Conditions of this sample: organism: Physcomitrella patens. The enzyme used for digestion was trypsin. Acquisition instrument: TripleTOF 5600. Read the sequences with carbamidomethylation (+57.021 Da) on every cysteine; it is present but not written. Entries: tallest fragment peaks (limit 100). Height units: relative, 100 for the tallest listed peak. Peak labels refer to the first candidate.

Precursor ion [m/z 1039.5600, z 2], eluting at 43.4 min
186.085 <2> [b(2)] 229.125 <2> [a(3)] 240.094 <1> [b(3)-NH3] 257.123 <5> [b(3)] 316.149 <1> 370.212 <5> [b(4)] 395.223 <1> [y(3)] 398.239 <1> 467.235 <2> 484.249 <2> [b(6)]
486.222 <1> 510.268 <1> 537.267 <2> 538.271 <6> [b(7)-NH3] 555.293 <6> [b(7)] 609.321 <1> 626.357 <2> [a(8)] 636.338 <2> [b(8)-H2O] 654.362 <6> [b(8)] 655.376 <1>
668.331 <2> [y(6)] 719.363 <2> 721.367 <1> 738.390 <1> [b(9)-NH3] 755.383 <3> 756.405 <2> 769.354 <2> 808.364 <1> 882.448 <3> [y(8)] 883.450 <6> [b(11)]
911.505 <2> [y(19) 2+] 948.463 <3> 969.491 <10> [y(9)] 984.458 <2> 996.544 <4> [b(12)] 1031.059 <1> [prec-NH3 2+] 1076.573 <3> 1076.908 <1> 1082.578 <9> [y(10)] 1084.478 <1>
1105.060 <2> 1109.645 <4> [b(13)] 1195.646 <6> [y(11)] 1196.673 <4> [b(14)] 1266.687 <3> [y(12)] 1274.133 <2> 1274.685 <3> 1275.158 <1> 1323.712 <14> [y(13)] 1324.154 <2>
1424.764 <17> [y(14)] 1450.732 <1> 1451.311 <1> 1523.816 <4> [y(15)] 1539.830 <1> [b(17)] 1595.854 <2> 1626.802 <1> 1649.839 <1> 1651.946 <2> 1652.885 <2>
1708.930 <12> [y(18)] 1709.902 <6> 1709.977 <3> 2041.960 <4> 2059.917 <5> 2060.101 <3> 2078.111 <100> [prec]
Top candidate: NAAIGGAVTGAILSLTESGFTK, 99%
Molecular formula: C91H152N24O31; Monoisotopic mass: 2077.1055 Da; Intensity explained: 77%; Cleavages seen: 15 of 21